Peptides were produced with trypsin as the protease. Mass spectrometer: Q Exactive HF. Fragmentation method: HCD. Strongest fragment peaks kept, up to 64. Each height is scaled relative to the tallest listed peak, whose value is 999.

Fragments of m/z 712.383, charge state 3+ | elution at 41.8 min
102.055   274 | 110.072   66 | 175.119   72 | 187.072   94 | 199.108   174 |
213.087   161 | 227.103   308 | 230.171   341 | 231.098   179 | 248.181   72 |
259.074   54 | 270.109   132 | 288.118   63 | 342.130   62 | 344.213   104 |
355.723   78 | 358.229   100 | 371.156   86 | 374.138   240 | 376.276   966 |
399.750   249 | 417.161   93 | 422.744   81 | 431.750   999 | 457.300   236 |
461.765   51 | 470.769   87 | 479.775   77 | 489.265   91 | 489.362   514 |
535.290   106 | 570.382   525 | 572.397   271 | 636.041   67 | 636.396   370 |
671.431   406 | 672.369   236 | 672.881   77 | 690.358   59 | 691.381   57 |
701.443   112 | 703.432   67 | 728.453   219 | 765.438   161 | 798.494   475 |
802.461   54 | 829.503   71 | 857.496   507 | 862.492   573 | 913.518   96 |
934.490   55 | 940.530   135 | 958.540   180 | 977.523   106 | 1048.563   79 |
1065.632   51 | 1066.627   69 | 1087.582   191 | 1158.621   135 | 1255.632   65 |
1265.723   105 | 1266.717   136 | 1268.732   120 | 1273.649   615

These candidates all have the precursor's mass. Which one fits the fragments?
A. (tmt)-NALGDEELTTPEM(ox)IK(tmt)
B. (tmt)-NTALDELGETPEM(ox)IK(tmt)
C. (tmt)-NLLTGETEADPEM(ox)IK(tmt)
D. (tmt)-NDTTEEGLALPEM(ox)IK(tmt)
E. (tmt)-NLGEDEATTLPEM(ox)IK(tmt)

Answer: C ((tmt)-NLLTGETEADPEM(ox)IK(tmt)). Counting the matched b and y ions gives 8 for A, 8 for B, 19 for C, 8 for D and 9 for E.

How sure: 99%
Fragment ions:
m/z 376.276: y(1)
m/z 489.362: y(2)
m/z 636.396: y(3)
m/z 765.438: y(4)
m/z 862.492: y(5)
m/z 431.750: y(5)(2+)
m/z 977.523: y(6)
m/z 489.265: y(6)(2+)
m/z 1048.563: y(7)
m/z 344.213: b(1)
m/z 457.300: b(2)
m/z 570.382: b(3)
m/z 671.431: b(4)
m/z 728.453: b(5)
m/z 857.496: b(6)
m/z 958.540: b(7)
m/z 1087.582: b(8)
m/z 1158.621: b(9)
m/z 1273.649: b(10)
m/z 572.397: y(3)-64
m/z 701.443: y(4)-64
m/z 798.494: y(5)-64
m/z 399.750: y(5)-64(2+)
m/z 422.744: y(5)-18(2+)
m/z 913.518: y(6)-64
m/z 940.530: b(7)-18
m/z 1255.632: b(10)-18
m/z 829.503: a(6)
m/z 187.072: internal GE
m/z 199.108: internal PE-28
m/z 213.087: internal DP
m/z 227.103: internal PE
m/z 231.098: internal ET
m/z 270.109: internal TGE-18
m/z 288.118: internal TGE
m/z 342.130: internal DPE
m/z 374.138: internal PEM(ox)
m/z 417.161: internal GETE
m/z 102.055: imm E
m/z 230.171: tag ion